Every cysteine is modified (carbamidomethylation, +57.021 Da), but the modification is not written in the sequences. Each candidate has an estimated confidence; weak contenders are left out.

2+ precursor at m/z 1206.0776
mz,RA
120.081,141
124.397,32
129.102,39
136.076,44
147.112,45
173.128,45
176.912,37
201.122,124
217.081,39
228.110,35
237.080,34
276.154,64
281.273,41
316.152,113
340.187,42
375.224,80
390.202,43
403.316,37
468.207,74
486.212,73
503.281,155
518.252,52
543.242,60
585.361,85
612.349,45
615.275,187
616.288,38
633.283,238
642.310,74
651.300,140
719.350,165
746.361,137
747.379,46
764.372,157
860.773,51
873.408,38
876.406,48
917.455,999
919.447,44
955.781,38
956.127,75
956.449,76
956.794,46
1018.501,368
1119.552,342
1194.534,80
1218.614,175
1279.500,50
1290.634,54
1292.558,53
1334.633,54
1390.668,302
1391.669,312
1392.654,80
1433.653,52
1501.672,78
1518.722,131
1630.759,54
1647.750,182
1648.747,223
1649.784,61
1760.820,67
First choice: SLDTSFLEQGDVTTPTSEQVEK, almost certain, 99%
Theoretical neutral mass: 2410.1387 Da
Matched intensity: 75%
Protein's organism: Homo sapiens
What each peak is:
917.455 y8
1018.501 y9
1119.552 y10
1391.669 y13 13C
1390.668 y13
633.283 b6-18
1648.747 y15 13C
1647.750 y15
1218.614 y11
719.350 y6
764.372 b7
503.281 y4
120.081 immonium F
651.300 b6
746.361 b7-18
1518.722 y14
201.122 b2
316.152 b3
375.224 y3
1501.672 y14-17
642.310 int(PTSEQV)
486.212 b5-18
1760.820 y16
276.154 y2
543.242 int(PTSEQ)
1630.759 y15-17
173.128 a2
147.112 y1
390.202 int(FLE)
217.081 int(DT)
129.102 y1-18

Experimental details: Sample source (organism): Homo sapiens. Dissociation method: HCD.